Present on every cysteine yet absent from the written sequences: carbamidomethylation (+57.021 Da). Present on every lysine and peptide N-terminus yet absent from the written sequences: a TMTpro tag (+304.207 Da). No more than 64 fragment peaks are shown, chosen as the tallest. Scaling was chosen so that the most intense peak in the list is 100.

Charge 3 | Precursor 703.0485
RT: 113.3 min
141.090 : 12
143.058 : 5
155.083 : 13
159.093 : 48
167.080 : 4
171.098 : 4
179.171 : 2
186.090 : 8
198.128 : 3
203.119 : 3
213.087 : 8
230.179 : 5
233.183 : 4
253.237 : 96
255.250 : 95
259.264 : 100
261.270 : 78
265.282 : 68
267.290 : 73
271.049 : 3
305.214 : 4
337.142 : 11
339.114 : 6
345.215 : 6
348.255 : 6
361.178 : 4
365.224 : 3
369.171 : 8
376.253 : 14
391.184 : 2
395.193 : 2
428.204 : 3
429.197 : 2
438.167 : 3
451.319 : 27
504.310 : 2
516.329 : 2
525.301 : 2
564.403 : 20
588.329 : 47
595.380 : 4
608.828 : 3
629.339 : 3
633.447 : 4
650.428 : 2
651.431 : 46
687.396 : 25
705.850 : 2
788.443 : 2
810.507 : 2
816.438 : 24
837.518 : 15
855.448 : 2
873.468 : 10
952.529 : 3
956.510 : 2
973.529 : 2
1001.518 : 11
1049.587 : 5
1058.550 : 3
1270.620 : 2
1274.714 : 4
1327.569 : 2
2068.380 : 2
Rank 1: APDVEGQGPDWSLK - 99%
Monoisotopic mass: 2106.1243 Da; Precursor error: -0.3 ppm; Bonds covered: 12 of 13; Neutral mass: 2106.124 Da
Fragment matches:
| m/z | ion |
|---|---|
| 159.09 | imm W |
| 305.21 | intact tag |
| 348.26 | a1 |
| 376.25 | b1 |
| 451.32 | y1 |
| 525.30 | y6++ |
| 564.40 | y2 |
| 588.33 | b3 |
| 608.83 | y8-H2O++ |
| 651.43 | y3 |
| 687.40 | b4 |
| 788.44 | a5 |
| 816.44 | b5 |
| 837.52 | y4 |
| 855.45 | b6-H2O |
| 873.47 | b6 |
| 952.53 | y5 |
| 973.53 | a7 |
| 1001.52 | b7 |
| 1049.59 | y6 |
| 1058.55 | b8 |
| 1270.62 | b10 |

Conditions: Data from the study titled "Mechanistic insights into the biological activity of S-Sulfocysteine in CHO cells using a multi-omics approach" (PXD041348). Sample species: Cricetulus griseus. Conditions of this sample: run type: fraction series; strain: CHO-K1 GS; material: cells; extract: tryptic peptides, high pH reversed-phase fraction; fraction: fraction 2. Proteins were cut into peptides with trypsin. Instrument = timsTOF Pro.